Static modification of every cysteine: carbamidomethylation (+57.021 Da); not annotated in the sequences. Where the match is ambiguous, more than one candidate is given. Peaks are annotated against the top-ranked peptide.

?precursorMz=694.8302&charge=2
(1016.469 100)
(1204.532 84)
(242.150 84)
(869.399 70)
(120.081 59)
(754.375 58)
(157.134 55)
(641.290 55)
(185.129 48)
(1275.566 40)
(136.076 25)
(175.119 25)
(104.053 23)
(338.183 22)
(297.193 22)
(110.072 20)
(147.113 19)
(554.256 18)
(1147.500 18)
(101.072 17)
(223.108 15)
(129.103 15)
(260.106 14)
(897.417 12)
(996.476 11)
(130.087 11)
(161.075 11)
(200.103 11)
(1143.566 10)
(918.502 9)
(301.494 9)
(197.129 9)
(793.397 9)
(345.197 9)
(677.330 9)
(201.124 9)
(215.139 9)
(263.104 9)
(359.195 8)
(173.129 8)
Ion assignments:
| m/z | ion |
|---|---|
| 1016.47 | y8 |
| 1204.53 | y10 |
| 242.15 | b3 |
| 869.40 | y7 |
| 120.08 | imm F |
| 754.38 | y6 |
| 157.13 | a2 |
| 641.29 | y5 |
| 185.13 | b2 |
| 1275.57 | y11 |
| 136.08 | imm Y |
| 175.12 | y1 |
| 104.05 | imm M |
| 338.18 | y2 |
| 554.26 | y4 |
| 1147.50 | y9 |
| 260.11 | int AGM |
| 201.12 | int LS |
| 263.10 | int FD |
| 173.13 | int LS-28 |
Putative peptide: IAGMFDLSSEYR (confidence 0.99)
PTMs: none | Formula: C61H93N15O20S | Share of listed intensity explained: 77% | Bond coverage: 10 of 11 | Order taken from the database: S9-E10

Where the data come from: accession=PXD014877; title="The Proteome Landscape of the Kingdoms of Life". The sample: organism: Gallus gallus; fraction: high-pH fraction 7. Cleaved with trypsin. The peptide ions were fragmented by HCD; the mass spectrometer was Q Exactive.